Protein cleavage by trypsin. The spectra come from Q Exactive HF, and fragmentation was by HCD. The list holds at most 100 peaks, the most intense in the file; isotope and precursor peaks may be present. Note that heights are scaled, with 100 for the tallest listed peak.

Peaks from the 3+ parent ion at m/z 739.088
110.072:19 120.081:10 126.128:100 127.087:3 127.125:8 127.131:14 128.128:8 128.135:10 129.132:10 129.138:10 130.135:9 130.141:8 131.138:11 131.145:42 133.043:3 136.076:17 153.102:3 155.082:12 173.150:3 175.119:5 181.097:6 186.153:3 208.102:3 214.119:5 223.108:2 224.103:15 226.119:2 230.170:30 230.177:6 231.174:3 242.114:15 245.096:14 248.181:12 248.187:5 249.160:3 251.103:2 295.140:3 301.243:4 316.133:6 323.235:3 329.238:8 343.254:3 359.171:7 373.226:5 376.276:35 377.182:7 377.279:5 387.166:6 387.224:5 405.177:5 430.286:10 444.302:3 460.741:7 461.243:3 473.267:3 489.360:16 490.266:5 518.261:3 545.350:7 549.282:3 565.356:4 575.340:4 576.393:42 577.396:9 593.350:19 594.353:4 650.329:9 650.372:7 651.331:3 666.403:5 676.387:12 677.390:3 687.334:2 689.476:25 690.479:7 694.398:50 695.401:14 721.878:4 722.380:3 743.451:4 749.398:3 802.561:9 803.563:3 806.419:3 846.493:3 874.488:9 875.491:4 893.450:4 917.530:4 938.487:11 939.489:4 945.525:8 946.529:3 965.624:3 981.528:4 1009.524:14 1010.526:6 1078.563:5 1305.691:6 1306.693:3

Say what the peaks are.
y1 at 376.276; y2 at 489.360; y3 at 576.393; y4 at 689.476; y5 at 802.561; y6 at 965.624; b1 at 329.238; b2 at 430.286; b3 at 593.350; b4 at 694.398; b6 at 938.487; b7 at 1009.524; b3-H2O at 575.340; b4-H2O at 676.387; b6-CH4SO at 874.488; b7-CH4SO at 945.525; a1 at 301.243; a3 at 565.356; a4 at 666.403; a7 at 981.528; internal PG-CO at 127.087; internal PG at 155.082; internal SY-CO at 223.108; internal PGS-H2O at 224.103; internal APG at 226.119; internal PGS at 242.114; internal PM(+15.99) at 245.096; internal SY at 251.103; internal PM(+15.99)A at 316.133; internal PGSY at 405.177; internal PGSYL at 518.261; immonium Y at 136.076; whole tag at 230.170; reporter at 126.128; reporter at 127.125; reporter at 127.131; reporter at 128.128; reporter at 128.135; reporter at 129.132; reporter at 129.138; reporter at 130.135; reporter at 130.141; reporter at 131.138; reporter at 131.145; whole tag 13C at 231.174; y1 13C at 377.279; y3 13C at 577.396; b3 13C at 594.353; b4-H2O 13C at 677.390; y4 13C at 690.479; b4 13C at 695.401; y5 13C at 803.563; b6-CH4SO 13C at 875.491; b6 13C at 939.489; b7-CH4SO 13C at 946.529; b7 13C at 1010.526

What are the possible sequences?
- (+229.16)-VTYTPM(+15.99)APGSYLISIK(+229.16), probability 99%

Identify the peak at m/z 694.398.
The signal at m/z 694.398 corresponds to b4, namely the first 4 residues (VTYT), charge 1+.

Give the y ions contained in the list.
y1, y2, y3, y4, y5 and y6.

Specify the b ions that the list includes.
b1, b2, b3, b4, b6 and b7.

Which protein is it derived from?
Filamin-A (FLNA, P21333), residues 2485 to 2500.